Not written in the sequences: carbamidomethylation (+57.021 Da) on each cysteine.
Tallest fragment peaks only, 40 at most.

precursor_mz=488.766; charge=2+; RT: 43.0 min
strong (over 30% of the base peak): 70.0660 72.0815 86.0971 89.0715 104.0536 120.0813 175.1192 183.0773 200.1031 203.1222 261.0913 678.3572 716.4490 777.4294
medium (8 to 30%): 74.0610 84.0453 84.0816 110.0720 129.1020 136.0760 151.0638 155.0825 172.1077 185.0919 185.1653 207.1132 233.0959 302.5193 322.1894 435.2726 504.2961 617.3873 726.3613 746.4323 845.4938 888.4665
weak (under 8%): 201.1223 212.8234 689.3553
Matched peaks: 175.1192 (y1 +R) | 322.1894 (y2 +F) | 435.2726 (y3 +L) | 678.3572 (y5 +NE) | 777.4294 (y6 +V) | 200.1031 (b2 +AQ) | 888.4665 (y7-NH3) | 183.0773 (b2-NH3) | 172.1077 (a2) | 72.0815 (imm(V)) | 84.0453 (imm(E-H2O)) | 86.0971 (imm(L/I)) | 120.0813 (imm(F))
Best match: AQVNELFR [99%]
Mods: none
Molecular formula: C43H69N13O13
Theoretical neutral mass: 975.5138 Da
Explained intensity: 55%
Measured neutral mass: 975.517 Da

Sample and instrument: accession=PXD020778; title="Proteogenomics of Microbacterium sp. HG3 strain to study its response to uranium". Organism of origin: Microbacterium sp. The digestion used trypsin. Instrument used: Q Exactive HF.